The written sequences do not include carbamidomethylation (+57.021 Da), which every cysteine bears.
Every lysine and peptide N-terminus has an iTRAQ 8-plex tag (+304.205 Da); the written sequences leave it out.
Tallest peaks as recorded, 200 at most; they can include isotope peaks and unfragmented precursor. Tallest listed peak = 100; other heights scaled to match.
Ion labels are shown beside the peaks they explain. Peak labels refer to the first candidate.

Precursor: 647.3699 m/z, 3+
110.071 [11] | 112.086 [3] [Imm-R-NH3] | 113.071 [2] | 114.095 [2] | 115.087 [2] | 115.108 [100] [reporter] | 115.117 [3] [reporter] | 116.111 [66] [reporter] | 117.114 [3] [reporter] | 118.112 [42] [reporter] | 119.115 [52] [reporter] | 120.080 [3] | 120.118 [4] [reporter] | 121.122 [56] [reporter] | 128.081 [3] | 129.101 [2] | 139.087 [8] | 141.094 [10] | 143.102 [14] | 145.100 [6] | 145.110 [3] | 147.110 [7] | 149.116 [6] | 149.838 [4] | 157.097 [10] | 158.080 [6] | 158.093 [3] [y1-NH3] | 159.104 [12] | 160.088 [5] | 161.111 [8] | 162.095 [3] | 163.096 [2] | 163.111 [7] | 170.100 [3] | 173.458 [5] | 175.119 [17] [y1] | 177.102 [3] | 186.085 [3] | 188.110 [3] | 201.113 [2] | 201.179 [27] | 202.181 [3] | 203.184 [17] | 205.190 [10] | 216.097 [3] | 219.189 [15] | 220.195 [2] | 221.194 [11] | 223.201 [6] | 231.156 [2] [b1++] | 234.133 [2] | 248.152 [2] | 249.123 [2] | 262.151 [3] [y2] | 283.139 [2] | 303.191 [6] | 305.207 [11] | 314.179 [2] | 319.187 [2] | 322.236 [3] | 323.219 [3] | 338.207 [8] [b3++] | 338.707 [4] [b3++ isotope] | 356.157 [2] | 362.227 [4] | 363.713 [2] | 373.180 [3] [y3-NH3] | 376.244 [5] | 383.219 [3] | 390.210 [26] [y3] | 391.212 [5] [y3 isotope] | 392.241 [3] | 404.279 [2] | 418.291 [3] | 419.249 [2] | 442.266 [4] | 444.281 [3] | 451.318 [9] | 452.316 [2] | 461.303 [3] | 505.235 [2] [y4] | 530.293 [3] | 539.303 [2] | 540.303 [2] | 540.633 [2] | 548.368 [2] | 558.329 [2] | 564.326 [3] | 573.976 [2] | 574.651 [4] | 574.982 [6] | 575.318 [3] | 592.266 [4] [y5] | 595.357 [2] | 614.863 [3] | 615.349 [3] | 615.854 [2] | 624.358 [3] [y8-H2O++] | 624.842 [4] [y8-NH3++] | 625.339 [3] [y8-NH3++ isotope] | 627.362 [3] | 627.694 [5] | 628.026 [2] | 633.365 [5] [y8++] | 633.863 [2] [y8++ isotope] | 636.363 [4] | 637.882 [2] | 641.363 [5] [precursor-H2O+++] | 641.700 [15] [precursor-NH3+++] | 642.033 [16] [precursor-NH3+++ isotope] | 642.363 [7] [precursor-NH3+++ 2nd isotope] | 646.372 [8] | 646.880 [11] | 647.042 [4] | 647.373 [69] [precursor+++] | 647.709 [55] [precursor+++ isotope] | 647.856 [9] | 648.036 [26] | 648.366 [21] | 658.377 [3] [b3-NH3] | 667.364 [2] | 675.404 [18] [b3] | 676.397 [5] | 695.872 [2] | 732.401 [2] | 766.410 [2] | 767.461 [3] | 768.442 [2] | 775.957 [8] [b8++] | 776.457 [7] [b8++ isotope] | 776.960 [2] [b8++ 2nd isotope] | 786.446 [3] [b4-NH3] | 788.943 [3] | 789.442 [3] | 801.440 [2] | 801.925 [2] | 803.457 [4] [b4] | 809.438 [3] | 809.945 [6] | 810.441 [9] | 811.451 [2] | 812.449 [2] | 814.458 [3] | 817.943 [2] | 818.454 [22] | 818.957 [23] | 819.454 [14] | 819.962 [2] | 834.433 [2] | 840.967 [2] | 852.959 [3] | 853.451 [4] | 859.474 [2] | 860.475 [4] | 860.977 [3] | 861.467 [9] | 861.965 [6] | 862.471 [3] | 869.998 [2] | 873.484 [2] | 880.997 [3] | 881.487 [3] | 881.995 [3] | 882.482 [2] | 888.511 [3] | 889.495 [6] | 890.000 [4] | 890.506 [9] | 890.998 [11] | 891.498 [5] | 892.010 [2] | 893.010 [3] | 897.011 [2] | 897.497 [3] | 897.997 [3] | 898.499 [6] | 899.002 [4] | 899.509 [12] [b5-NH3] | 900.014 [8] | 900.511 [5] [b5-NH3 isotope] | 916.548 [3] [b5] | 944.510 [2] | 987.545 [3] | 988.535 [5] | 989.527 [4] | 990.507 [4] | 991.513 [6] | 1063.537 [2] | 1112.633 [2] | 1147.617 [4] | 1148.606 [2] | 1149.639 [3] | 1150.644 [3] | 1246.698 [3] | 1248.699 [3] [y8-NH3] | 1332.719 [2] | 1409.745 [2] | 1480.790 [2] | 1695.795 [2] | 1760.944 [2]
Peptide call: RVDQLKSDQSR
Chance of being right: 98%
Mods: only the fixed ones; Elemental formula: C67[13C]14H142N26[15N]2O26; Error: -9.4 ppm; Bonds covered: 9 of 10; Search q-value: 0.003; Source protein: Keratin, type II cytoskeletal 1 (KRT1, P04264); Observed mass: 1939.088 Da; Residues the ladder does not order: V2-D3

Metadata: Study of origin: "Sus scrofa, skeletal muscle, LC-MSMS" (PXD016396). The analysed material came from Sus scrofa domesticus. The sample: run type: fraction series; strain: Duroc x Landrace x Large White crossbred; material: longissimus dorsi skeletal muscle; multiplexed diets: control (1.31% lysine), lysine deficiency (0.83% lysine), lysine rescue, pooled reference; fraction: 14. Proteolysis: trypsin. Spectra from Orbitrap Fusion, fragmentation method HCD.